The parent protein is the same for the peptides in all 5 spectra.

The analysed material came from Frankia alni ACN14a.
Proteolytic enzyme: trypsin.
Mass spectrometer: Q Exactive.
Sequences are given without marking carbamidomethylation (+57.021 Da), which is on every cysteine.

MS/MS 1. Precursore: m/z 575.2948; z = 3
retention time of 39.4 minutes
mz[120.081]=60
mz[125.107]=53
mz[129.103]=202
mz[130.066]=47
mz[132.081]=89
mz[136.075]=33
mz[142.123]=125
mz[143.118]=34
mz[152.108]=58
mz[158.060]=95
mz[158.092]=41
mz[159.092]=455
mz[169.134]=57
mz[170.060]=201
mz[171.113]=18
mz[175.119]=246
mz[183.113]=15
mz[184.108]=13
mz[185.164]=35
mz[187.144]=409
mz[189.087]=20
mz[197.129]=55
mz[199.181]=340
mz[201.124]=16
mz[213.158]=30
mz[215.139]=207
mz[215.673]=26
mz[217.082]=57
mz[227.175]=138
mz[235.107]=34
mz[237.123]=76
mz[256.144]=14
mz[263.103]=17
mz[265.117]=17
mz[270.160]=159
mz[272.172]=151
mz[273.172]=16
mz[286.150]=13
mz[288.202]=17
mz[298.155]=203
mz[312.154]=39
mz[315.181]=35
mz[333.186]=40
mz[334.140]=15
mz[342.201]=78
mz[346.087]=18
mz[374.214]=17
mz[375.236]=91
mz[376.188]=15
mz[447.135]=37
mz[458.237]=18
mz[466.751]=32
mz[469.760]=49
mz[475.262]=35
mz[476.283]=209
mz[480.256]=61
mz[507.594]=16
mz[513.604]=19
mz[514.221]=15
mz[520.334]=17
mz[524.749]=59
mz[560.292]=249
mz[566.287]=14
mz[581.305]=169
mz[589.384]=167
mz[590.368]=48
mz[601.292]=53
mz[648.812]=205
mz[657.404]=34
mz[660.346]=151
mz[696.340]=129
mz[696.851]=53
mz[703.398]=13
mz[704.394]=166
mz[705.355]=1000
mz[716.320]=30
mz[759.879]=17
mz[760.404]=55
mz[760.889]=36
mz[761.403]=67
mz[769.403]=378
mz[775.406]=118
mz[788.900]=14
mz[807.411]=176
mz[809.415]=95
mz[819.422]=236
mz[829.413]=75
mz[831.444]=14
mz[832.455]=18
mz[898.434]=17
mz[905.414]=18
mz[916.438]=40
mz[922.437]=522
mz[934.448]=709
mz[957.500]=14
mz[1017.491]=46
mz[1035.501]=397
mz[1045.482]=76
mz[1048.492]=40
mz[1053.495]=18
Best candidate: WKISREDLDTFSAR
Certainty: 99%
Assignments:
mz,ion
120.081,Imm-F
158.092,b2²⁺
159.092,Imm-W
175.119,y1
298.155,b2-NH3
315.181,b2
333.186,y3
458.237,b7²⁺
480.256,y4
581.305,y5
648.812,y11²⁺
705.355,y12²⁺
760.404,y13-H2O²⁺
760.889,y13-NH3²⁺
769.403,y13²⁺
809.415,y7
898.434,b7-NH3

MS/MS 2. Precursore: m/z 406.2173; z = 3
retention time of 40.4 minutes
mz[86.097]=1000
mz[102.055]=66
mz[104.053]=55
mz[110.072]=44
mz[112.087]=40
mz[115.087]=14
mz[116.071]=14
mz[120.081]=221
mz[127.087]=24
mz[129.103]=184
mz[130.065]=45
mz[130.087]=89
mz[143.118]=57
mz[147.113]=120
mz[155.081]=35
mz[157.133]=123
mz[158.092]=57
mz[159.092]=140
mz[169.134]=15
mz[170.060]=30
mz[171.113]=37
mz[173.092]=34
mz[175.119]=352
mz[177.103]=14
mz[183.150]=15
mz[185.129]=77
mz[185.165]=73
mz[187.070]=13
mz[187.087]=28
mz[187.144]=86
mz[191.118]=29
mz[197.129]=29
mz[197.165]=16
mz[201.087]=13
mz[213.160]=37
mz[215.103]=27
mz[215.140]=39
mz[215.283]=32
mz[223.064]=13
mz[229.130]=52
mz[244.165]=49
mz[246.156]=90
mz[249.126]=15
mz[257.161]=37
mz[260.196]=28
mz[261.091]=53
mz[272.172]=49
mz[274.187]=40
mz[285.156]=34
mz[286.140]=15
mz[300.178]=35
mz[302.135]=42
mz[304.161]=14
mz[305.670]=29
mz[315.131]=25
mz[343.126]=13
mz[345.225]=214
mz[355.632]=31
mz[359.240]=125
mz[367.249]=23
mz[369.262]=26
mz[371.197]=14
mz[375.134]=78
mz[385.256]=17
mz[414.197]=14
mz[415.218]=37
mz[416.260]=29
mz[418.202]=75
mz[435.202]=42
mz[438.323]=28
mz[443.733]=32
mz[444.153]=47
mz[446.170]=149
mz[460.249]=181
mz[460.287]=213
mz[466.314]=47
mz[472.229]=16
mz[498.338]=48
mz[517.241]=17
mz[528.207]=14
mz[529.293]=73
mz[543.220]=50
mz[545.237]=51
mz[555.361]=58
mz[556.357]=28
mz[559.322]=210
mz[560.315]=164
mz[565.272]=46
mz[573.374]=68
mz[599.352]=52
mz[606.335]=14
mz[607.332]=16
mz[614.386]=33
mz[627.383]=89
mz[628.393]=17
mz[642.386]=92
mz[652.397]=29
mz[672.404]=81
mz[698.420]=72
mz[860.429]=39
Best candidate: MENAVIVDAVR
Certainty: 99%
Assignments:
mz,ion
86.097,Imm-L/I
102.055,Imm-E
104.053,Imm-M
112.087,Imm-R-NH3
158.092,y1-NH3
175.119,y1
257.161,y2-NH3
261.091,b2
274.187,y2
285.156,int NAV
286.140,int VDA
315.131,int ENA
345.225,y3
375.134,b3
414.197,int ENAV
446.170,b4
460.249,y4
517.241,a5
528.207,b5-NH3
545.237,b5
559.322,y5
672.404,y6
Likely interfering peptide: KVTAELLTLAR, 3+, precursor 405.59. Ions: y2 246.156, y3 359.240, y4 460.287, y5 573.374, b6 642.386

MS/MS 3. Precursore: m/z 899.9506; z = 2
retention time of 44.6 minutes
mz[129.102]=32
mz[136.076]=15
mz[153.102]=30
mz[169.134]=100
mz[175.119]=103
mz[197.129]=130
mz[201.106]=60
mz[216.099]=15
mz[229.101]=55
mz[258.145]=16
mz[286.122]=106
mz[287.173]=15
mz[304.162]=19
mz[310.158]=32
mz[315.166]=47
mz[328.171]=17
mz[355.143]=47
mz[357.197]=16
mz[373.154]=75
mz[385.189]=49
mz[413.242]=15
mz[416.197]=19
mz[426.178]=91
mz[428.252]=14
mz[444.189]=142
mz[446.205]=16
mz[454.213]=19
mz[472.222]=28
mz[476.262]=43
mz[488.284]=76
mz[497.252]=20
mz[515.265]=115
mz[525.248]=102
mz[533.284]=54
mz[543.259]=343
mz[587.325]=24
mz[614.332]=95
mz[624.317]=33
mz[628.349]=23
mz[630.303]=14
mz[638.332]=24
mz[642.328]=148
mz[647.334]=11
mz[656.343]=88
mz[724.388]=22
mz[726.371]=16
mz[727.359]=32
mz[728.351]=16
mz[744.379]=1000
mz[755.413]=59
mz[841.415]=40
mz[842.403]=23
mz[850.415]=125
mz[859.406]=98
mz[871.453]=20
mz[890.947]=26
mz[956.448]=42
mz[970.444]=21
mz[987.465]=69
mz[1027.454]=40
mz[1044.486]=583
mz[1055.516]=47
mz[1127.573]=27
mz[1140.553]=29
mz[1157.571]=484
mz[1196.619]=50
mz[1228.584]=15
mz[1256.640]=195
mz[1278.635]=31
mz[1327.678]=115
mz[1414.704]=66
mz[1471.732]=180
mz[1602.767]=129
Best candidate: VPMGSAVIGQDPNGPGFR
Certainty: 99%
Assignments:
mz,ion
169.134,a2
175.119,y1
197.129,b2
201.106,int PM-CO
216.099,int GSA
229.101,int PM
258.145,int SAV
286.122,int PMG
310.158,b3-H2O
315.166,int GSAV
328.171,b3
357.197,a4
373.154,int PMGS
385.189,b4
444.189,int PMGSA
454.213,b5-H2O
472.222,b5
476.262,y4
515.265,a6
525.248,b6-H2O
533.284,y5
543.259,b6
614.332,a7
624.317,b7-H2O
630.303,y6-NH3
642.328,b7
727.359,y7-NH3
744.379,y7
755.413,b8
841.415,y17-H2O²⁺
850.415,y17²⁺
859.406,y8
890.947,parent-H2O²⁺
970.444,y9-NH3
987.465,y9
1027.454,y10-NH3
1044.486,y10
1055.516,b11
1140.553,y11-NH3
1157.571,y11
1256.640,y12
1327.678,y13
1414.704,y14
1471.732,y15
1602.767,y16
Likely interfering peptide: KITIWGNHSATQYPDIFHAQVGGR, 3+, precursor 899.46. Ions: y6 587.325, y7 724.388, y8 871.453, y11 1196.619

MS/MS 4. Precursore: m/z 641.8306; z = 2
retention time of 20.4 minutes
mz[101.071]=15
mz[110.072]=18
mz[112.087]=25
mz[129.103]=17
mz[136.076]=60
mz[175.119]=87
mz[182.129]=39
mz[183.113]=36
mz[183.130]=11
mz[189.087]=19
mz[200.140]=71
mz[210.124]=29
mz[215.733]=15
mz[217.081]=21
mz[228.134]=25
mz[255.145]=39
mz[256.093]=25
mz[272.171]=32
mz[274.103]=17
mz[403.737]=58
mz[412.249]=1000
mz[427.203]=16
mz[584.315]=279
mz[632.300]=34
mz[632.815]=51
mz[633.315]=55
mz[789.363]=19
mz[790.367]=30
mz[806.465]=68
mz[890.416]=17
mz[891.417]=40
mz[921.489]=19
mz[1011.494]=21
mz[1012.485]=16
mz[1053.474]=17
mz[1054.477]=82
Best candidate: DTGADPARLNPR
Certainty: 99%
Assignments:
mz,ion
112.087,Imm-R-NH3
175.119,y1
189.087,a2
200.140,int LN-CO
217.081,b2
228.134,int LN
255.145,y2-NH3
256.093,b3-H2O
272.171,y2
274.103,b3
403.737,y7-NH3²⁺
412.249,y7²⁺
584.315,y11²⁺
633.315,parent-NH3²⁺
806.465,y7-NH3
921.489,y8-NH3
1011.494,b10

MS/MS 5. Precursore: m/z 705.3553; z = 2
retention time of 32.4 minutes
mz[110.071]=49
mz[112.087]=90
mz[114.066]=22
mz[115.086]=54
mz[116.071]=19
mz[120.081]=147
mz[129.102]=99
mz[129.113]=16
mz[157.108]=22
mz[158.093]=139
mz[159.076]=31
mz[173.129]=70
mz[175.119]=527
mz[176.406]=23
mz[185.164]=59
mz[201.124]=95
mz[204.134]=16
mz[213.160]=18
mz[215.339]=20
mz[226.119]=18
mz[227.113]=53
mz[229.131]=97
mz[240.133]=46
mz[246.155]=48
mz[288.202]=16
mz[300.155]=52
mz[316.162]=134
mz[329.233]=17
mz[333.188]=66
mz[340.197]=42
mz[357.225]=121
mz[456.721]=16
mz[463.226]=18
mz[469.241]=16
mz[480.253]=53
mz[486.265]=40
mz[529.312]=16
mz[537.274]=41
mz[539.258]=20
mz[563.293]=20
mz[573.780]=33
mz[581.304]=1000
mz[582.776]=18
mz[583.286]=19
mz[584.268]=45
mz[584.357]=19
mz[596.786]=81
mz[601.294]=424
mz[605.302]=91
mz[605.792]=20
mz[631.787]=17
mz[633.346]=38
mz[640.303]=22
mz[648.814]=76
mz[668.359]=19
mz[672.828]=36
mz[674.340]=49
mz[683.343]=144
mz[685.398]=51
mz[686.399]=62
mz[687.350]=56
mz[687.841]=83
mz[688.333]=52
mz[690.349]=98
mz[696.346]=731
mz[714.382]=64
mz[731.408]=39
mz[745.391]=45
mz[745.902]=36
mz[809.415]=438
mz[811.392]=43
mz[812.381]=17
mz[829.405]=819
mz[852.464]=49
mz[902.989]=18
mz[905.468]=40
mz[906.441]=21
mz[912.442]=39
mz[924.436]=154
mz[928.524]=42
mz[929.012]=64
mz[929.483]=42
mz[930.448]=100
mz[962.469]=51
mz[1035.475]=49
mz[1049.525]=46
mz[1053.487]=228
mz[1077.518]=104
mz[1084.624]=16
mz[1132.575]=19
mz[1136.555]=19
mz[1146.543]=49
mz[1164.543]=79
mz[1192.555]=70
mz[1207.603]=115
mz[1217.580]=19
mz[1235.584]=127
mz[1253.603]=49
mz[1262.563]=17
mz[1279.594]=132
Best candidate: ISREDLDTFSAR
Certainty: 99%
Assignments:
mz,ion
112.087,Imm-R-NH3
120.081,Imm-F
129.113,Imm-R
157.108,y1-H2O
158.093,y1-NH3
159.076,int SA
173.129,a2
175.119,y1
201.124,b2
229.131,y2-NH3
246.155,y2
316.162,y3-NH3
329.233,a3
333.188,y3
340.197,b3-NH3
357.225,b3
456.721,b8-H2O²⁺
463.226,y4-NH3
469.241,b4-NH3
480.253,y4
486.265,b4
539.258,b9²⁺
563.293,y5-H2O
573.780,b10-H2O²⁺
581.304,y5
582.776,b10²⁺
583.286,b5-H2O
584.268,b5-NH3
596.786,y10-NH3²⁺
601.294,b5
605.302,y10²⁺
640.303,y11-NH3²⁺
648.814,y11²⁺
696.346,parent-H2O²⁺
714.382,b6
809.415,y7
811.392,b7-H2O
812.381,b7-NH3
829.405,b7
906.441,y8-H2O
912.442,b8-H2O
924.436,y8
930.448,b8
1035.475,y9-H2O
1049.525,a9
1053.487,y9
1077.518,b9
1136.555,a10
1146.543,b10-H2O
1164.543,b10
1192.555,y10-NH3
1217.580,b11-H2O
1235.584,b11
1279.594,y11-NH3

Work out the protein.
3-ketoacyl-CoA thiolase (Thiolase I, acetyl-CoA transferase) (fadA, Q0RG14).

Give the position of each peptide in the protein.
MENAVIVDAVR (1-11), VPMGSAVIGQDPNGPGFR (124-141), WKISREDLDTFSAR (162-175), ISREDLDTFSAR (164-175), DTGADPARLNPR (334-345).

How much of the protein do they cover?
The sequence coverage is 55 of 397 residues, equal to 14%.